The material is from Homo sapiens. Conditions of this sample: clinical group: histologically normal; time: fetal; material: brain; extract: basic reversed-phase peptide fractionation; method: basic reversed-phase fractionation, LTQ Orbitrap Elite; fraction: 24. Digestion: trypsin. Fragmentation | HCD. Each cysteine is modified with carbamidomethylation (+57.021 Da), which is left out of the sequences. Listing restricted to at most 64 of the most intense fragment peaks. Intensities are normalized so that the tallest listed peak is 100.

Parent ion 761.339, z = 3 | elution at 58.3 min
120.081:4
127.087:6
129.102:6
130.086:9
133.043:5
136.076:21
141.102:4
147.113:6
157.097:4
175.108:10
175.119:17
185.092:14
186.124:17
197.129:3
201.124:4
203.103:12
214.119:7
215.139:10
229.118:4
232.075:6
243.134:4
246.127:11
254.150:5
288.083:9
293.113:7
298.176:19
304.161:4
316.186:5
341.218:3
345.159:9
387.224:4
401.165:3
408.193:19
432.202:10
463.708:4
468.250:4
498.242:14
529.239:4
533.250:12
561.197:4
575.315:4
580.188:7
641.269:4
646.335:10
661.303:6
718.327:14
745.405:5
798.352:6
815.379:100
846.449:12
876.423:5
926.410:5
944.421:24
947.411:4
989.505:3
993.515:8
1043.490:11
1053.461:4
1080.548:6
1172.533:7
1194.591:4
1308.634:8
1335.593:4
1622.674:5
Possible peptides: {"TTLACLN(+0.98)GDYEVEPGYGHER": "confident"}
PTMs: deamidation on N7 | Formula: C97H144N26O36S | Theoretical neutral mass: 2280.9957 Da | Intensity explained: 67% | Backbone bonds with an ion: 14 of 19 | Protein: Adenylate cyclase type 1 (ADCY1, Q08828) | Position in protein: 443-462 | Observed mass: 2280.995 Da
Fragment assignments: immonium C(cam) (133.043) | immonium Y (136.076) | a2 (175.108) | y1 (175.119) | b2-H2O (185.092) | int. TL-H2O (197.129) | int. LN(+0.98)-CO (201.124) | b2 (203.103) | int. TL (215.139) | int. LN(+0.98) (229.118) | int. AC (232.075) | int. N(+0.98)GD (288.083) | int. YE (293.113) | b3-H2O (298.176) | y2 (304.161) | b3 (316.186) | int. LAC (345.159) | b4 (387.224) | int. LN(+0.98)GD (401.165) | y7++ (408.193) | y8-H2O++ (463.708) | y4 (498.242) | b5-H2O (529.239) | int. PGYGHE (641.269) | y5 (661.303) | y6 (718.327) | y7-NH3 (798.352) | y7 (815.379) | y8-H2O (926.410) | y8 (944.421) | b9 (947.411) | y9 (1043.490) | y10 (1172.533) | y11 (1335.593) | y14 (1622.674)